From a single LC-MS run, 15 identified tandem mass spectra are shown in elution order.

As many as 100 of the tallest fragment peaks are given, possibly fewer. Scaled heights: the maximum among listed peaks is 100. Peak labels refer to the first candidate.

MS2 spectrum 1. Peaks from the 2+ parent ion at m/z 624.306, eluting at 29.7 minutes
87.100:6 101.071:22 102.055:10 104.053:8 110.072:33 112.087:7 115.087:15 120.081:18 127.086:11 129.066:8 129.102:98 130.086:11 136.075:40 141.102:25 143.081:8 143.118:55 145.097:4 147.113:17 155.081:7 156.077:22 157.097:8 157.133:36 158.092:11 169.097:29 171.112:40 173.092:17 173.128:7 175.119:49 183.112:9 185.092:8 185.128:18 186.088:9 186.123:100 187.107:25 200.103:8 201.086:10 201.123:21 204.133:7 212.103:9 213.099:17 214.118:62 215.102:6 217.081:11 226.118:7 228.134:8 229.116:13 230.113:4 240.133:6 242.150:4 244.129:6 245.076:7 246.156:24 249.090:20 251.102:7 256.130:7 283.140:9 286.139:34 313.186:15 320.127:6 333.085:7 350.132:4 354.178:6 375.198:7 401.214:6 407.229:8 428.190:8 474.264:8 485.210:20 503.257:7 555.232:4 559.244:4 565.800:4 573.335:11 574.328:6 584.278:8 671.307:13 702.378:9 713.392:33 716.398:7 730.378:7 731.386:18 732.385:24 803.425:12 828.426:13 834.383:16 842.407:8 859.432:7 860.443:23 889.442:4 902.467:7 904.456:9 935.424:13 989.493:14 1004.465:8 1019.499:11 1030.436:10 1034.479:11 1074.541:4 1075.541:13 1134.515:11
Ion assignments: Imm-E 102.055; Imm-R-NH3 112.087; y1-NH3 158.092; y1 175.119; a2 201.123; b2 229.116; y2 246.156; y3 375.198; y4 474.264; y5 573.335; y6 702.378; y7 803.425; y9 1019.499; y10 1134.515
Best candidate: IDDTTEVVEAR 0.90
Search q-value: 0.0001 | Protein match: Adenylate kinase (PANT1444_LOCUS19974, A0A7S0I340)

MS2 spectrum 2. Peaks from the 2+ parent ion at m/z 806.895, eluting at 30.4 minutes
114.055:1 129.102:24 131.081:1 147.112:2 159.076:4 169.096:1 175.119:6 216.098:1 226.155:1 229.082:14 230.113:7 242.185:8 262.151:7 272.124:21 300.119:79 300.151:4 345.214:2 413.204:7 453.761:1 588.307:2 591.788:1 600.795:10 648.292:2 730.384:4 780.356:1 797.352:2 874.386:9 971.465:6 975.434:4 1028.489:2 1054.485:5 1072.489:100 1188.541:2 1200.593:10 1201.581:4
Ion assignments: b1 114.055; y1 175.119; internal KP 226.155; b2 229.082; internal LK 242.185; y2 262.151; a3 272.124; b3 300.119; b4 413.204; y10-H2O^2 591.788; y10^2 600.795; y5 648.292; y7 874.386; y8 975.434; y9-H2O 1054.485; y9 1072.489; y10 1200.593
Best candidate: [Acetyl]-ADALKPTPEQEESR 0.99
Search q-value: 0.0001

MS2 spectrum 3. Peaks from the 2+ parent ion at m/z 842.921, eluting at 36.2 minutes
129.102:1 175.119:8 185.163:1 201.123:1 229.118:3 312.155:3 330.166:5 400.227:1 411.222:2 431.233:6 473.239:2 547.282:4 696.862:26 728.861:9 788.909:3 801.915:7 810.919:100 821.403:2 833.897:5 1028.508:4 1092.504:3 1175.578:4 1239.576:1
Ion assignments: y1 175.119; a2 201.123; b2 229.118; b3-H2O 312.155; b3 330.166; b4-H2O 411.222; y5 547.282; y13-CH4SO^2 696.862; y13^2 728.861; prec-CH4SO^2 810.919; y10-NH3 1092.504; y11-NH3 1239.576
Best candidate: LDTVFGTM[Oxidation]TRPSSTR 0.90
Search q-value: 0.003 | Protein match: Large ribosomal subunit protein uL4 C-terminal domain-containing protein (PANT1444_LOCUS7470, A0A7S0EDW9)

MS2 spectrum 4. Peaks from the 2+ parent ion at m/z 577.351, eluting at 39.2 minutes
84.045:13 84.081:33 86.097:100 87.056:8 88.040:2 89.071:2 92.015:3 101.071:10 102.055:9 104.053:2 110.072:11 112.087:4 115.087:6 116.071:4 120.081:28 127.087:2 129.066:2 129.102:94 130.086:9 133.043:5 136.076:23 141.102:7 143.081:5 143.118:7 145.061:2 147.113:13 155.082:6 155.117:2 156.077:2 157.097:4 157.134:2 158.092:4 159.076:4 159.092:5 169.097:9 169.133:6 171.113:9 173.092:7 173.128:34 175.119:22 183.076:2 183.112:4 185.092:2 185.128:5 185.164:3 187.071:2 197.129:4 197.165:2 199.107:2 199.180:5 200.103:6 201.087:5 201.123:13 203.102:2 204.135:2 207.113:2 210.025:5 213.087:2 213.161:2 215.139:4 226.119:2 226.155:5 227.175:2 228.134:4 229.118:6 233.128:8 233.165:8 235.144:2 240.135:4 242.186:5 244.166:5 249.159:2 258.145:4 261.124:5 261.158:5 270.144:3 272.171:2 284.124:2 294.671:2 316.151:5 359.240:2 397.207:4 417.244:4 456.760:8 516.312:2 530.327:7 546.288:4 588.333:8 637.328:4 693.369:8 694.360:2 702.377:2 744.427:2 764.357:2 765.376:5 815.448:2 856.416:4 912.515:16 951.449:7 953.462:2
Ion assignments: Imm-K-NH3 84.081; Imm-L/I 86.097; Imm-N 87.056; Imm-D 88.040; y1-H2O 129.102; y1-NH3 130.086; y1 147.113; b2 242.186; y2 261.158; internal PAD 284.124; internal PADL 397.207; y4 417.244; y9^2 456.760; y5 516.312; y7 744.427; y9 912.515
Best candidate: LKPADLVGVNK 0.99
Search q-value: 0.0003 | Protein match: Proteasomal ATPase second OB domain-containing protein (PANT1444_LOCUS8046, A0A7S0EHA5)

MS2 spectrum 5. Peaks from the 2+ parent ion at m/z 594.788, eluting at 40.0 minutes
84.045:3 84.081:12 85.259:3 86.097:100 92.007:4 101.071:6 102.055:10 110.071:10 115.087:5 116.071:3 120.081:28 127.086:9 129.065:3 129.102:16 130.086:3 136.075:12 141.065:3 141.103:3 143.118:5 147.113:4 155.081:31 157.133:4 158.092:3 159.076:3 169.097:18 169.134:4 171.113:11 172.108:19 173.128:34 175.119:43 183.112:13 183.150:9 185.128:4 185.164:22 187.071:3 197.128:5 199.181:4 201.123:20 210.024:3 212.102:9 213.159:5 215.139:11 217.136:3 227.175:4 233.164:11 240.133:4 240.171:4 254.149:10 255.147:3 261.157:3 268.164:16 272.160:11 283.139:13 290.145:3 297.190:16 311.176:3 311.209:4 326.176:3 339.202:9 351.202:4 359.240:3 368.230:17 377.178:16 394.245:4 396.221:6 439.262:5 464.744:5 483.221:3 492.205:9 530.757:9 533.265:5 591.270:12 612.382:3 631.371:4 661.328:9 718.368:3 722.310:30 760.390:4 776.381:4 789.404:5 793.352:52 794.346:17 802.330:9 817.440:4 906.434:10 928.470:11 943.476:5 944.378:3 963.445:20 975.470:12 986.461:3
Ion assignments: Imm-L/I 86.097; a2 101.071; b2 129.065; y1-NH3 158.092; y1 175.119; internal GPG 212.102; internal PGL 268.164; b4 283.139; y2 290.145; internal PGLA 339.202; a5 368.230; y3 377.178; b5 396.221; y4 492.205; y10^2 530.757; y5 591.270; y6 722.310; y7 793.352; y8 906.434; y9 963.445
Best candidate: AGPGLAMVDSDR 0.99
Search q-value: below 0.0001 | Protein match: Isocitrate dehydrogenase (NADP(+)) (PANT1444_LOCUS1262, A0A7S0H6H7)

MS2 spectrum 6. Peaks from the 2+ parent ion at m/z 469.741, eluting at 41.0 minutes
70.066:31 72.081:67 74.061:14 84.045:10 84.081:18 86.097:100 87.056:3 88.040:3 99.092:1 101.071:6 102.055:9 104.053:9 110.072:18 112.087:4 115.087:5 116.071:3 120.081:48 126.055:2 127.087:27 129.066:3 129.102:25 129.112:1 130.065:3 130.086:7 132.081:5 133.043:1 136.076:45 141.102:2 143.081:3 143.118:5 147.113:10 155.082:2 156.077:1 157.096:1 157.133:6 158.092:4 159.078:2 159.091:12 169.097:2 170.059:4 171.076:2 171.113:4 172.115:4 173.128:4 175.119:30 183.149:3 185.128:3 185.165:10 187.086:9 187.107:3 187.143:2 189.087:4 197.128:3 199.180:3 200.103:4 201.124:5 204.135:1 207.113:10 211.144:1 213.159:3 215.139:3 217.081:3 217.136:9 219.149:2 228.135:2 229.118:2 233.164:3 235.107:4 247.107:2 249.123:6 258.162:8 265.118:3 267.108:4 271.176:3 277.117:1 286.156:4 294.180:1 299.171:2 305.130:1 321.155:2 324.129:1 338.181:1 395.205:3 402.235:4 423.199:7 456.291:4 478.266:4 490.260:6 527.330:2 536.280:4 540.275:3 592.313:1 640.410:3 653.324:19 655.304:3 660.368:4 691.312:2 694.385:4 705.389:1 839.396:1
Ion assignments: Imm-V 72.081; Imm-T 74.061; Imm-D 88.040; Imm-R-NH3 112.087; Imm-R 129.112; Imm-Y 136.076; y1-NH3 158.092; Imm-W 159.091; y1 175.119; a2 258.162; b2 286.156; y4 490.260; y5 653.324; y6 839.396
Best candidate: VWYTVDR 0.90
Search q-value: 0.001

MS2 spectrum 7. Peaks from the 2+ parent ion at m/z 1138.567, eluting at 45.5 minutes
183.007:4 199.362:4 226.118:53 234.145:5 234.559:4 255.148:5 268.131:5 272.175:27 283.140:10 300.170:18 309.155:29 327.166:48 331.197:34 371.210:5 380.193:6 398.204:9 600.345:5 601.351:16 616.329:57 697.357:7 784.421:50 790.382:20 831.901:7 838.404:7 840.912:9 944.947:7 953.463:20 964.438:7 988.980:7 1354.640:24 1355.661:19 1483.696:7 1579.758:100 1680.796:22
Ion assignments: internal PQ 226.118; y2 234.145; a2 272.175; internal PGAG 283.140; b2 300.170; internal PQT-H2O 309.155; internal PQT 327.166; y3 331.197; b3 371.210; internal APQT 398.204; y6 616.329; b6 697.357; y8 784.421; y17^2 790.382; y18-H2O^2 831.901; y18^2 840.912; y20-NH3^2 944.947; y20^2 953.463; y21^2 988.980; y14 1354.640; y17 1579.758; y18 1680.796
Best candidate: WIAPQTPGAGGTPEEPAPSTPSK 0.90
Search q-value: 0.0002 | Protein match: PCI domain-containing protein (PANT1444_LOCUS991, A0A7S0DX25)

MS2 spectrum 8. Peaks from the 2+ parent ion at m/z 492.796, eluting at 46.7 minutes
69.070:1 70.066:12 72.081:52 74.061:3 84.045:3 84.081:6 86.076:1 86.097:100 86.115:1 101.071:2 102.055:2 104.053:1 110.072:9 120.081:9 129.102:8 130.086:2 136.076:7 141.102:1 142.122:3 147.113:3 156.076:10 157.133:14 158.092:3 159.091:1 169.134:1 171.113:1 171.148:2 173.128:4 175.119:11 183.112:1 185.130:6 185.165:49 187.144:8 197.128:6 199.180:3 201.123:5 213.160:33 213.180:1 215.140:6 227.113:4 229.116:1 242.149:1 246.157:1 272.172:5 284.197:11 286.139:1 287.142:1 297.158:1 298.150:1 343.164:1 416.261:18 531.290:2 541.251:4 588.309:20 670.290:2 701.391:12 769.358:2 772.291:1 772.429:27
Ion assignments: Imm-V 72.081; Imm-L/I 86.097; internal LA-CO 157.133; y1-NH3 158.092; internal IG 171.113; y1 175.119; internal LA 185.130; a2 185.165; b2 213.160; internal AIG 242.149; y2 246.157; b3 284.197; internal IGD 286.139; internal IGDG 343.164; y4 416.261; y5 531.290; y6 588.309; y7 701.391; y8 772.429
Best candidate: VLAIGDGIAR 0.99
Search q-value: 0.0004 | Protein match: ATP synthase subunit alpha (PANT1444_LOCUS12578, A0A7S0HS29)

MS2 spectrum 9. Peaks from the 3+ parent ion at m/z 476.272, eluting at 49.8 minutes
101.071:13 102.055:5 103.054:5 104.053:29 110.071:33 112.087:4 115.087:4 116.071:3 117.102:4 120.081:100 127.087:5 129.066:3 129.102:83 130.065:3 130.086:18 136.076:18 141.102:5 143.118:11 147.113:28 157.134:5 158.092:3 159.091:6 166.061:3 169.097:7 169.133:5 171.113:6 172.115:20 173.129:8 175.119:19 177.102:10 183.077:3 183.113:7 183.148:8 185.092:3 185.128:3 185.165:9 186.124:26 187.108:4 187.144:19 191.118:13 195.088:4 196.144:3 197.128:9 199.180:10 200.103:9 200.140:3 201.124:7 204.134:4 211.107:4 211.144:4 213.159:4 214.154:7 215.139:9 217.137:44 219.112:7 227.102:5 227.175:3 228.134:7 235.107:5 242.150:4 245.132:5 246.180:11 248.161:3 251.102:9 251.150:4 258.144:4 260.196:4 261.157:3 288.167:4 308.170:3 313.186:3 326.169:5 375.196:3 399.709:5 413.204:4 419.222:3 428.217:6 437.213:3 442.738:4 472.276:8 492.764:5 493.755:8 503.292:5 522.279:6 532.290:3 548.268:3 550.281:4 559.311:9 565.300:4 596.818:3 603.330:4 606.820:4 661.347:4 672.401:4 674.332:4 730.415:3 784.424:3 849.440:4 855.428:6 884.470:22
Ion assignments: Imm-E 102.055; Imm-M 104.053; y1-H2O 129.102; y1-NH3 130.086; y1 147.113; a2 217.137; b2 245.132; y2 246.180; y8^2 442.738; y4 472.276; y5 559.311; y6 674.332; y8 884.470
Best candidate: MLLGKPLDSPEVK 0.99
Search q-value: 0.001 | Protein match: Uncharacterized protein (PANT1444_LOCUS8815, A0A7S0EL18)

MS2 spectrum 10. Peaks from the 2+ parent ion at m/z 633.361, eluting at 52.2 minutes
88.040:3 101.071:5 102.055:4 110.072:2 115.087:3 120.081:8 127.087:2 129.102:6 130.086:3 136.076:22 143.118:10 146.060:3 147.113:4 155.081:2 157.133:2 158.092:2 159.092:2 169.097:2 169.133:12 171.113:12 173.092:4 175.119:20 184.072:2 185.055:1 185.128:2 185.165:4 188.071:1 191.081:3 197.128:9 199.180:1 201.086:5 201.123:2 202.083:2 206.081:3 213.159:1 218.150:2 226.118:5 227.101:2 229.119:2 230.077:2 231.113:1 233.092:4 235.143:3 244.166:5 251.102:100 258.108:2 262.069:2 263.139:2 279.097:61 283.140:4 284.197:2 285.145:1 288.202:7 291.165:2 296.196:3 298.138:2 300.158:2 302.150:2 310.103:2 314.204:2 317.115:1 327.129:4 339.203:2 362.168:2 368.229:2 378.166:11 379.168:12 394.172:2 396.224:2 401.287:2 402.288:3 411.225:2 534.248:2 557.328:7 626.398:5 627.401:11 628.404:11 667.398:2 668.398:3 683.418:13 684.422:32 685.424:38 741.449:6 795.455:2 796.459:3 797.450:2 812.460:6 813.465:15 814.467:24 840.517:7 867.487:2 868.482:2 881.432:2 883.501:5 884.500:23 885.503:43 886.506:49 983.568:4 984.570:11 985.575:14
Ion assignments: Imm-D 88.040; Imm-E 102.055; y1-H2O 129.102; y1-NH3 130.086; y1 147.113; y2-NH3 201.123; a2 202.083; y2 218.150; b2 230.077; b3-NH3 310.103; y3-NH3 314.204; b3 327.129; y5 557.328; y7 741.449; y8 840.517
Best candidate: NDPVVLAPEIAK 0.90
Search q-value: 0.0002

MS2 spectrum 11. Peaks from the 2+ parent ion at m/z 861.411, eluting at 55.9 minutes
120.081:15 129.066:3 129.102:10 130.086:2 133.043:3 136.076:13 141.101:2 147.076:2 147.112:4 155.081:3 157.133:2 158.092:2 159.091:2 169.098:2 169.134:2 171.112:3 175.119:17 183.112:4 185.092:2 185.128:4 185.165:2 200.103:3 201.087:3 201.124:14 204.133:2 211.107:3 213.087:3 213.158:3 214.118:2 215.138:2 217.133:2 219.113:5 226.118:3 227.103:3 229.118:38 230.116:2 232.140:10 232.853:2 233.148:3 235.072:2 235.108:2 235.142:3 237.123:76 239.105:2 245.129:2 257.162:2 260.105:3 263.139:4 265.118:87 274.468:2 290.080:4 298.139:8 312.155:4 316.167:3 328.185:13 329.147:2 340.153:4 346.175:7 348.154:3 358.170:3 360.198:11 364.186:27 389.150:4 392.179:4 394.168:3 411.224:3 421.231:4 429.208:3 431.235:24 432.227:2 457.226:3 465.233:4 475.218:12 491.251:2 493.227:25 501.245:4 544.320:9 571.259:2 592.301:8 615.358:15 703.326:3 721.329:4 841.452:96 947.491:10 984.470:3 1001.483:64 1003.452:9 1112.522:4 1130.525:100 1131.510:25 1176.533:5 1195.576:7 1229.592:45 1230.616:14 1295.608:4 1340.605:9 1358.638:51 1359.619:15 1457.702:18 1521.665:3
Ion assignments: Imm-C(cam) 133.043; Imm-Y 136.076; internal AL-CO 157.133; y1-NH3 158.092; y1 175.119; internal AL 185.128; internal AQ 200.103; internal EA 201.087; internal VE-CO 201.124; internal VE-H2O 211.107; internal PE 227.103; internal VE 229.118; y2 232.140; internal YV-CO 235.142; a2 237.123; internal YV 263.139; b2 265.118; internal EC[Carbamidomethyl] 290.080; internal PEA 298.139; internal VEV 328.185; b3-H2O 346.175; y3 360.198; b3 364.186; internal VEC[Carbamidomethyl] 389.150; internal YVE 392.179; internal PEAL 411.224; y8^2 421.231; y4 431.235; internal VEVE 457.226; a4 465.233; b4-H2O 475.218; internal YVEV 491.251; b4 493.227; y9^2 501.245; y5 544.320; b5 592.301; y6 615.358; b6-H2O 703.326; y8 841.452; y9 1001.483; y10-H2O 1112.522; y10 1130.525; y11 1229.592; y12 1358.638; y13 1457.702
Best candidate: TYVEVEC[Carbamidomethyl]PEALAQGR 0.99
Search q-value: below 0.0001 | Protein match: Uncharacterized protein (PANT1444_LOCUS11678, A0A7S0EQ26)

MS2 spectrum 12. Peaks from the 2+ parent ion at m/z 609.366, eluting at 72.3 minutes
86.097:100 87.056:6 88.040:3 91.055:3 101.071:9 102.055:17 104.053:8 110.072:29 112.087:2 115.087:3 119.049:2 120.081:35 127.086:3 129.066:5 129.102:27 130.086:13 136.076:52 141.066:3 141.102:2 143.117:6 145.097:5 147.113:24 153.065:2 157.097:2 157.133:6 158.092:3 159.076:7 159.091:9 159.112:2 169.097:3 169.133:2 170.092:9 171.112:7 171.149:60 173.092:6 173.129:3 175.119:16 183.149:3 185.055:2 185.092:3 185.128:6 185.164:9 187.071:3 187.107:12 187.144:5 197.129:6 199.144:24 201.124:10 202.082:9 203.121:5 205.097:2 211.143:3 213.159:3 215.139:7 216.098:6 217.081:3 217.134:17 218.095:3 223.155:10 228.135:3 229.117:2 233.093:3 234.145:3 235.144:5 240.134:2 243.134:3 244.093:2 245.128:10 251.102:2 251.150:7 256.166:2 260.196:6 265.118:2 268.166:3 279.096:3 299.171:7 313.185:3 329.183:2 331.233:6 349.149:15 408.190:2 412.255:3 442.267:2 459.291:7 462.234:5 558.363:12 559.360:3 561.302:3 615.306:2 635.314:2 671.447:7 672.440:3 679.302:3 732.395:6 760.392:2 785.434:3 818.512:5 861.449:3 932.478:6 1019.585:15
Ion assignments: Imm-L/I 86.097; Imm-N 87.056; Imm-Q 101.071; Imm-F 120.081; y1-H2O 129.102; y1-NH3 130.086; y1 147.113; a2 171.149; b2 199.144; y2 260.196; b3-H2O 268.166; internal VQA 299.171; internal QAI 313.185; y3 331.233; internal SNF 349.149; internal IVQA 412.255; y4-NH3 442.267; y4 459.291; internal SNFI 462.234; y5 558.363; y6 671.447; y7 818.512; y9 1019.585
Best candidate: VVSNFIVQAIK 0.99
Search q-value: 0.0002 | Protein match: NAD-dependent epimerase/dehydratase domain-containing protein (PANT1444_LOCUS9660, A0A7S0EJQ0)

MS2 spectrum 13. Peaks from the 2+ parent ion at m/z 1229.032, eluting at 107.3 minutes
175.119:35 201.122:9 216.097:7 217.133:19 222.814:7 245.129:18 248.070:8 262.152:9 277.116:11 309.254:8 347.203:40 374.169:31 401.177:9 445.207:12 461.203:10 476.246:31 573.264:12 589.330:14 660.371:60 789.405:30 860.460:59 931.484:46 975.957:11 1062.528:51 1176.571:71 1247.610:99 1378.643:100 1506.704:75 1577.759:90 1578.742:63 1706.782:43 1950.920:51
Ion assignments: y1 175.119; internal PF-CO 217.133; internal PF 245.129; internal SC[Carbamidomethyl] 248.070; internal FE 277.116; y3 347.203; internal PFE 374.169; internal PFEA 445.207; internal SPFE 461.203; y4 476.246; internal PFEAQ 573.264; y5 589.330; y6 660.371; y7 789.405; y8 860.460; y9 931.484; y18^2 975.957; y10 1062.528; y11 1176.571; y12 1247.610; y13 1378.643; y14 1506.704; y15 1577.759; y16 1706.782; y18 1950.920
Best candidate: GDSC[Carbamidomethyl]SPFEAQMANMAAEALEATR 0.99
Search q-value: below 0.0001

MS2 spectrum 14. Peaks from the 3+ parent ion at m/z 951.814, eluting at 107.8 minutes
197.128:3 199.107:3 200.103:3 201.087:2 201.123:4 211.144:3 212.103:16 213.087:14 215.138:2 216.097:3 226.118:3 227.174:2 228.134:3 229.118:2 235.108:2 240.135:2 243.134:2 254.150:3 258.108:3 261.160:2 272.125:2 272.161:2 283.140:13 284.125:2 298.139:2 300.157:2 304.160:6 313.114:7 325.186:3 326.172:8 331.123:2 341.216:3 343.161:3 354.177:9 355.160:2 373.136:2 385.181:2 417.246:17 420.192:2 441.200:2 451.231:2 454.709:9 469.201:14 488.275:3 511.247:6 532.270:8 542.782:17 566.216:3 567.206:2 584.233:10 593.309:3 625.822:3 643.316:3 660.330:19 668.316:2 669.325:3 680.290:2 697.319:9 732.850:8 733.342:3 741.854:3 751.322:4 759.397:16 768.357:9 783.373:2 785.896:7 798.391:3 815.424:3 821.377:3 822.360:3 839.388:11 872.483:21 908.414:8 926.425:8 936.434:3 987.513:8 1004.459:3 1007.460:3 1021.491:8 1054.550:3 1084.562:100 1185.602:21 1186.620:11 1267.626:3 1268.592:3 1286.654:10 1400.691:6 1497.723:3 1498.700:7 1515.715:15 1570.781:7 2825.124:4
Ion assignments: internal VP 197.128; internal TP 199.107; internal SL 201.123; internal PN 212.103; internal PD 213.087; internal IE-CO 215.138; internal NT 216.097; internal LI 227.174; internal VQ 228.134; internal DL 229.118; internal IE 243.134; internal ASL-H2O 254.150; internal AAD 258.108; internal ASL 272.161; internal PNA 283.140; internal DLA 300.157; y2 304.160; internal DNT-H2O 313.114; internal PDL 326.172; internal DNT 331.123; internal LVQ 341.216; internal IDN 343.161; internal PNAA 354.177; internal AADD 373.136; y3 417.246; b5-H2O 451.231; internal PNAAD 469.201; y4 532.270; y9^2 542.782; internal PNAADD 584.233; y10^2 593.309; y5-NH3 643.316; y5 660.330; y6 759.397; y7 872.483; b10-H2O 936.434; y8 987.513; b11-H2O 1007.460; y9 1084.562; y10 1185.602; y11 1286.654; y12 1400.691; y13-H2O 1497.723; y13-NH3 1498.700; y13 1515.715
Best candidate: SVPNAADDLAASLIDNTTPDLVQDIER 0.90
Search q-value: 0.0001 | Protein match: prolyl aminopeptidase (PANT1444_LOCUS14180, A0A7S0EYC1)

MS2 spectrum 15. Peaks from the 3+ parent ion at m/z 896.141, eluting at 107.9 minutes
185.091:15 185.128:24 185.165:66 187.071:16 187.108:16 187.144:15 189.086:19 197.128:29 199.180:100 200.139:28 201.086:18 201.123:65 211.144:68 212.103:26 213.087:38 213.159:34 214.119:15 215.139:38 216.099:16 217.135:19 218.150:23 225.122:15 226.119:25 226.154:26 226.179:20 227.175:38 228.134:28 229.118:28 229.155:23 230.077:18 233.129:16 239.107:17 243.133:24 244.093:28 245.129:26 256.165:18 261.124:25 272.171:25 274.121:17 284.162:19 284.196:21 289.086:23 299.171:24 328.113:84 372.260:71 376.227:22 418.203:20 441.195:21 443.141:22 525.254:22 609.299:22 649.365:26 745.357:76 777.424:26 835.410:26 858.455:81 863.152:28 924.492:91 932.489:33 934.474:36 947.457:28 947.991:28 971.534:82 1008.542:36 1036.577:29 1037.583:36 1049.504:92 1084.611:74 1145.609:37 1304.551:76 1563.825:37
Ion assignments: a2 185.165; b2 213.159; internal AGD 244.093; internal DPD 328.113; y3 372.260; b8^2 418.203; internal PDDL 441.195; internal DPDD 443.141; b10^2 525.254; b14^2 745.357; b8 835.410; y7 858.455; b9 934.474; y8 971.534; b10 1049.504; y9 1084.611
Best candidate: VLHNAGDQVDPDDLLLLIEDEPKK 0.90
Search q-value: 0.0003

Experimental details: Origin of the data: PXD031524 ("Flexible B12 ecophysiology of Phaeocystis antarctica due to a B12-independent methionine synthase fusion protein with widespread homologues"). The sample originates from Phaeocystis antarctica. Digestion of the proteins employed trypsin. Acquisition was done on Q Exactive.